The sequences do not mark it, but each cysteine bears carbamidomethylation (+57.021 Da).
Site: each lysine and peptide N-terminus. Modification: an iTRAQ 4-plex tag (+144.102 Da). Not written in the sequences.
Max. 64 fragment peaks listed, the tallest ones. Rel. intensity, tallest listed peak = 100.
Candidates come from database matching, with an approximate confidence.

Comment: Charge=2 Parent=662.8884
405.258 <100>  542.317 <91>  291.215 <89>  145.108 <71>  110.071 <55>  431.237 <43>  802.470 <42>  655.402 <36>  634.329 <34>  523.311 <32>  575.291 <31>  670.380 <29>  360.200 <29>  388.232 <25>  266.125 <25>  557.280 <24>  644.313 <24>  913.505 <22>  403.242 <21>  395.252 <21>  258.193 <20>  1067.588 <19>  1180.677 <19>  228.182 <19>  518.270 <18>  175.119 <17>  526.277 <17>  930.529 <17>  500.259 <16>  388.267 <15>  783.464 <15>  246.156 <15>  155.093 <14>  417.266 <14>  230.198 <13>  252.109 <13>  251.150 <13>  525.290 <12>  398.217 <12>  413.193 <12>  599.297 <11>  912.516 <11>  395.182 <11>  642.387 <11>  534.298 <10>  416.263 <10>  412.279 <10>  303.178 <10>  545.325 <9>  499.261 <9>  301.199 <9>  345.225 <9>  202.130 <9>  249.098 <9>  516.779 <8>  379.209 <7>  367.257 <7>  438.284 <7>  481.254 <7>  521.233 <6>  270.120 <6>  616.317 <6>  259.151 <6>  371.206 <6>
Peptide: LHQFLHNK 99%
Modified residues: only the fixed ones | Monoisotopic mass: 1323.7655 Da | Precursor mass error: -2.5 ppm | Cleavages seen: 7 of 7 | Source protein: E3 ubiquitin-protein ligase TRIM69 (Trim69, Q80X56) | Protein's organism: Mus musculus | Neutral mass: 1323.762 Da | Residues whose order the peaks leave open: none
Peak assignments: H immonium 110.071, intact tag 145.108, a1 230.198, int. LH 251.150, int. HN 252.109, b1 258.193, int. HQ 266.125, y1 291.215, a2 367.257, y2-NH3 388.232, b2 395.252, int. FLH 398.217, y2 405.258, int. HQF 413.193, b3 523.311, y3-NH3 525.290, int. HQFL 526.277, y7^2 534.298, y3 542.317, a4 642.387, y4 655.402, b4 670.380, b5 783.464, y5 802.470, y6-NH3 913.505, y6 930.529, y7 1067.588

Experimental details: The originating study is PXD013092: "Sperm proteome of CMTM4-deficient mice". Species: Mus musculus. The sample: material: sperm; itraq mix: Cmtm4 knockout and wild type. The enzyme used for digestion was trypsin. Instrument of acquisition: Q Exactive.